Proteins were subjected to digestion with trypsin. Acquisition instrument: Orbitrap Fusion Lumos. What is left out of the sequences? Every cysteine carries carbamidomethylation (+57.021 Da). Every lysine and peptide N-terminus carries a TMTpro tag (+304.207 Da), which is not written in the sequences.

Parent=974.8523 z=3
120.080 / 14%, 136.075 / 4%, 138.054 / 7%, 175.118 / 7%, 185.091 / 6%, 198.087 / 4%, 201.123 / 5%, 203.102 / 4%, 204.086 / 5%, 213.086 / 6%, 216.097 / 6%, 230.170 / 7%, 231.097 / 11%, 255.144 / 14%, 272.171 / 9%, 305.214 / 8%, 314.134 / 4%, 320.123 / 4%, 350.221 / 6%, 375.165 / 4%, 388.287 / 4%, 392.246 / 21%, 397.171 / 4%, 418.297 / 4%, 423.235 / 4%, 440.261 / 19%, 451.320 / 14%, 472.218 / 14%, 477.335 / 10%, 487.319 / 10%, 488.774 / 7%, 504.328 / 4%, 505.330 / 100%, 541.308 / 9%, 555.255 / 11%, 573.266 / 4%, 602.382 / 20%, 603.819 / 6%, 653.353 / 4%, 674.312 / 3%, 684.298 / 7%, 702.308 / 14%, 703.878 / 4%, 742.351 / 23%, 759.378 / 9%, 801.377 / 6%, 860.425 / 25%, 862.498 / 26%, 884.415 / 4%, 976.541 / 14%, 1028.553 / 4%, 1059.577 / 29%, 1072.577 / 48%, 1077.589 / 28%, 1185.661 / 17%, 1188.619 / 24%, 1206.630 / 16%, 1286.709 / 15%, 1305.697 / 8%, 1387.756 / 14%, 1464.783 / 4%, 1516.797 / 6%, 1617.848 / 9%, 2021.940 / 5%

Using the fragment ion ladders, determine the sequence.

Precursor m/z 974.8523, charge 3+, neutral mass 2921.535 Da.

y series read C-terminus first; origin at water plus a proton (19.018):
y1 175.118: +156.100 = R
y2 272.171: +97.053 = P
y4 440.261: +168.090 = perhaps A + P (order unknown)
y5 541.308: +101.047 = T
y ion 759.378: +218.070 = perhaps A + M(+15.99), or M + S (order unknown)
y ion 860.425: +101.047 = T
y ion 1072.577: +212.152 = perhaps L/I + V (order unknown)
y ion 1185.661: +113.084 = L/I
y ion 1286.709: +101.048 = T
y ion 1387.756: +101.047 = T
y ion 1516.797: +129.041 = E
y ion 1617.848: +101.051 = T
MH+ exceeds the last y ion by 1304.69, corresponding to residues not identified by this step

b ions, from the N-terminus, starting at a proton (1.007):
b1 392.246: +391.239 = S with the terminal +304.21
b2 505.330: +113.084 = L/I
b3 602.382: +97.052 = P
b5 862.498: +260.116 = perhaps L/I + M(+15.99), or P + Y (order unknown)
b6 976.541: +114.043 = N
b7 1077.589: +101.048 = T
b8 1206.630: +129.041 = E
b9 1305.697: +99.067 = V

Putting the steps together: SLP<gap 260.116>NTEVTETTL<gap 212.152>T<gap 218.070>T<gap 168.090>PR. This is not a full sequence. Mass does not tell L from I, so L stands for either.

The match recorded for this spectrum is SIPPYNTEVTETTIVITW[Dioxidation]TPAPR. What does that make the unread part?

- PY: calculated 260.116, observed 260.116
- VI: calculated 212.152, observed 212.152
- W[Dioxidation]: calculated 218.069, observed 218.070
- PA: calculated 168.090, observed 168.090
Peptide mass: 2921.535 Da (calculated).

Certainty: probable
What each peak is: 136.075 = Imm-Y; 175.118 = y1; 185.091 = internal-TT-H2O; 198.087 = internal-NT-H2O; 201.123 = internal-VT; 203.102 = internal-TT; 213.086 = internal-TE-H2O; 216.097 = internal-NT; 231.097 = internal-TE; 255.144 = y2-NH3; 272.171 = y2; 305.214 = cleaved tag; 320.123 = internal-TW[Dioxidation]; 375.165 = internal-PYN; 392.246 = b1; 423.235 = y4-NH3; 440.261 = y4; 472.218 = internal-PPYN; 477.335 = a2; 487.319 = b2-H2O; 505.330 = b2; 541.308 = y5; 573.266 = internal-PPYNT; 602.382 = b3; 702.308 = internal-PPYNTE; 742.351 = y6-NH3; 759.378 = y6; 860.425 = y7; 862.498 = b5; 976.541 = b6; 1059.577 = b7-H2O; 1072.577 = y9; 1077.589 = b7; 1185.661 = y10; 1188.619 = b8-H2O; 1206.630 = b8; 1286.709 = y11; 1305.697 = b9; 1387.756 = y12; 1516.797 = y13; 1617.848 = y14